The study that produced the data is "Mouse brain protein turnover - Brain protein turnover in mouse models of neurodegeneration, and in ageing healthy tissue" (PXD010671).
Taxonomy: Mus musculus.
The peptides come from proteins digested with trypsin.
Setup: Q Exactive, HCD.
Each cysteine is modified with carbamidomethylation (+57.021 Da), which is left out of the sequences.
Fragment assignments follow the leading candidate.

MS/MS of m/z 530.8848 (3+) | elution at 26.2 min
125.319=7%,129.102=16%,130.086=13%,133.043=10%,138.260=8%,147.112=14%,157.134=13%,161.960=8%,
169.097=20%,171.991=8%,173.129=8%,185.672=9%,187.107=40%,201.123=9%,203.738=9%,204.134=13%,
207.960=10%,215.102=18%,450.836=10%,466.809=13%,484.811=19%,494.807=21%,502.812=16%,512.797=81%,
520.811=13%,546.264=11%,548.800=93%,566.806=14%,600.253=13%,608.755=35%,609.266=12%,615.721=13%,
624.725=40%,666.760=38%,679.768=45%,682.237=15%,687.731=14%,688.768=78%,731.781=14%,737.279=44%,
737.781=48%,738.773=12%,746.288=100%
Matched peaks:
147.11: y1 +K
204.13: y2 +G
608.76: y13^2+
688.77: y14^2+ +C
746.29: y15^2+ +D
215.10: b2 +VD
129.10: y1-H2O
130.09: y1-NH3
600.25: y13-NH3^2+
679.77: y14-H2O^2+
737.28: y15-H2O^2+
737.78: y15-NH3^2+
187.11: a2
173.13: internal SL-CO
201.12: internal SL
133.04: C(cam) immonium
Likeliest peptide: VDCTASGAENSGSLGK with a calcium ion in place of two protons (+37.947 Da); the site is not settled, about even